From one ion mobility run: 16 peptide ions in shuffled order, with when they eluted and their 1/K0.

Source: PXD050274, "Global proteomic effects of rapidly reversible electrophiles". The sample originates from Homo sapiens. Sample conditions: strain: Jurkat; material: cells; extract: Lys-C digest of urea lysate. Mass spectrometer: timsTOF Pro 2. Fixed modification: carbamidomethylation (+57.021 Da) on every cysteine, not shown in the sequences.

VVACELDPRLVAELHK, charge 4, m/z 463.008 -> 1/K0 0.772, RT 32.3 min
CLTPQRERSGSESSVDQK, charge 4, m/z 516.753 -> 1/K0 0.812, RT 14.4 min
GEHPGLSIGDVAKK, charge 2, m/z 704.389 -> 1/K0 0.985, RT 22.0 min
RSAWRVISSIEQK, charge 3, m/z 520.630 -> 1/K0 0.838, RT 26.4 min
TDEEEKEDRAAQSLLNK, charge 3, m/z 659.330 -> 1/K0 0.904, RT 23.2 min
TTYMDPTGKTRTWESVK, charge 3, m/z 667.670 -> 1/K0 0.927, RT 25.2 min
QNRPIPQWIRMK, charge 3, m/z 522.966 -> 1/K0 0.829, RT 27.7 min
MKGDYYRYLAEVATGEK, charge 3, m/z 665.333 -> 1/K0 0.904, RT 33.9 min
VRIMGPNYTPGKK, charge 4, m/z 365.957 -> 1/K0 0.720, RT 20.5 min
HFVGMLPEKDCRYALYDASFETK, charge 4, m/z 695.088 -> 1/K0 0.894, RT 32.6 min
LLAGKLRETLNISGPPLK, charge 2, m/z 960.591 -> 1/K0 1.216, RT 32.6 min
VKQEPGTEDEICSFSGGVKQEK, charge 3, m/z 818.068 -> 1/K0 1.028, RT 24.0 min
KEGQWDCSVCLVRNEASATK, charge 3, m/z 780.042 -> 1/K0 0.998, RT 27.1 min
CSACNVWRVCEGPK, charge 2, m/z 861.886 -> 1/K0 1.093, RT 25.0 min
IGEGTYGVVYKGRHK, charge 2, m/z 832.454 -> 1/K0 1.139, RT 18.8 min
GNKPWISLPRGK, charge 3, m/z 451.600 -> 1/K0 0.743, RT 25.2 min